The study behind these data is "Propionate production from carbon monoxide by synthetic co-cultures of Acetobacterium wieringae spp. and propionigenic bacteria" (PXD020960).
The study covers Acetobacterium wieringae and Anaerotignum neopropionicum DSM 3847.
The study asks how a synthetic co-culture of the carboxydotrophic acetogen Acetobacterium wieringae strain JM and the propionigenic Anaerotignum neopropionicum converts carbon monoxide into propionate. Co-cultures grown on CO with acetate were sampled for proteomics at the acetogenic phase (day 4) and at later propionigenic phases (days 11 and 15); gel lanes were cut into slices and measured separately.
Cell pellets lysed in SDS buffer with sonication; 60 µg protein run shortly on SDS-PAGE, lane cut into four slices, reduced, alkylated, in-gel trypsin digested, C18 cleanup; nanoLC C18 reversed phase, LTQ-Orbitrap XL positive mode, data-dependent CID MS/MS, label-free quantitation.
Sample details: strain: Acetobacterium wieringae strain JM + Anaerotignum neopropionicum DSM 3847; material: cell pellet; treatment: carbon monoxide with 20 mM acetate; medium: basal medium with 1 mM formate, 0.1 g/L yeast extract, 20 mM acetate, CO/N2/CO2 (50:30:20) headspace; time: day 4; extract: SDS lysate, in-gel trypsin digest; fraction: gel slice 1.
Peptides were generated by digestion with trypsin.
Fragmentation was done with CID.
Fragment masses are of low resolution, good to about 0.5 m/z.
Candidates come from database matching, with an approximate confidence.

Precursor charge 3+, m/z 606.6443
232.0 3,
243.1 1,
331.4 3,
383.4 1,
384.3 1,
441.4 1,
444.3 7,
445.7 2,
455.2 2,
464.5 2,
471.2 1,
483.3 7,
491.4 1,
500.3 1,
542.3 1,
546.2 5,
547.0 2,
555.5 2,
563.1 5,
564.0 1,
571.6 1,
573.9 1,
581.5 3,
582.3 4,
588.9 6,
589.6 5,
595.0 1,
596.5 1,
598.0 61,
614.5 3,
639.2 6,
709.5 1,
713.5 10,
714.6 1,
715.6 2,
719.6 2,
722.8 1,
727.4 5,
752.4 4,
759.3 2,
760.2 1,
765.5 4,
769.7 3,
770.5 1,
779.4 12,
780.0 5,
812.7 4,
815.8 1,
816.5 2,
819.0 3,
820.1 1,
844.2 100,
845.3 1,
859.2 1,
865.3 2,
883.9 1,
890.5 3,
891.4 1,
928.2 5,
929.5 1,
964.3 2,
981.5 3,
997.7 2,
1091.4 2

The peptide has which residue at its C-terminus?
Leucine or isoleucine (L/I).

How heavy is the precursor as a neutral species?
Take the m/z, subtract 1.00728, multiply what remains by 3, and you get 1816.911 Da.

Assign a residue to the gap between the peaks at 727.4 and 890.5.
The residue mass of tyrosine (Y) is 163.1, which matches the gap of 163.1.

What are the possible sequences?
KIYEC[Carbamidomethyl]AYYGKPALEI
Estimated confidence: confident, 99%

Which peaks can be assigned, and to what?
  546.2 b8++
  713.5 b12-H2O++
  727.4 y7
  765.5 b6
  779.4 b13++
  844.2 b14++
  890.5 y8
  891.4 y8 isotope
  928.2 b7
  1091.4 b8

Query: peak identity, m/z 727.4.
m/z 727.4 = y7; the last 7 residues (GKPALEI), charge 1+.

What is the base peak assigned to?
The signal at m/z 844.2 is annotated b14++: the first 14 residues (KIYECAYYGKPALE), charge 2+.

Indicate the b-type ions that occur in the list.
b6, b7, b8, b13 and b14.